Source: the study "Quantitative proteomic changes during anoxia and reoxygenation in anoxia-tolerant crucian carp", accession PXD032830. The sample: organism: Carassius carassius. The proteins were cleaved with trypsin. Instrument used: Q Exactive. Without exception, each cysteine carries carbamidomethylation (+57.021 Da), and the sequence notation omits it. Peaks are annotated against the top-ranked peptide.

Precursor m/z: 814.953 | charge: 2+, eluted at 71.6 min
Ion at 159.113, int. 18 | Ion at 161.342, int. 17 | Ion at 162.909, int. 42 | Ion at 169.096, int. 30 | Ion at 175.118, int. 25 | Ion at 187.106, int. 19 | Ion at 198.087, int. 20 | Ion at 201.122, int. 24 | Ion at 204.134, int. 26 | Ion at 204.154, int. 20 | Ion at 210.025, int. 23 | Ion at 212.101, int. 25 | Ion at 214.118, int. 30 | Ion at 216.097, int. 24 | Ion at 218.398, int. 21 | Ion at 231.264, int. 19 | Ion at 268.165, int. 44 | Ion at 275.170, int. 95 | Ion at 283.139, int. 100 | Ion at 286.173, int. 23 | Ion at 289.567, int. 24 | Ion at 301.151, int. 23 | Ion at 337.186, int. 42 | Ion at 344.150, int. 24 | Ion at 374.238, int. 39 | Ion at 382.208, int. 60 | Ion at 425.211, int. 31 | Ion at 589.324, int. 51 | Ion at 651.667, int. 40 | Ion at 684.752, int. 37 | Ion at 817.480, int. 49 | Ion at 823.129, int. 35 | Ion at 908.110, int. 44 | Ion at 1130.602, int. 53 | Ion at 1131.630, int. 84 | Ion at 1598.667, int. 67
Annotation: 204.134 y2 +GK | 275.170 y3 +A | 374.238 y4 +V | 589.324 y7 +GSA | 1130.602 y14 | 214.118 b3 +GGV | 301.151 b4 +S | 187.106 y2-NH3 | 283.139 b4-H2O | 382.208 b5-H2O | 198.087 internal TGG-H2O | 216.097 internal TGG | 268.165 internal VSV-H2O | 286.173 internal VSV
Candidate peptides:
1. GGVSVVTGGVGAVGSAVAGK | probable
Mods: none | Elemental formula: C69H121N21O24 | Theoretical neutral mass: 1627.8893 Da | Explained intensity: 45% | Backbone bonds with an ion: 7 of 19 | Measured neutral mass: 1627.891 Da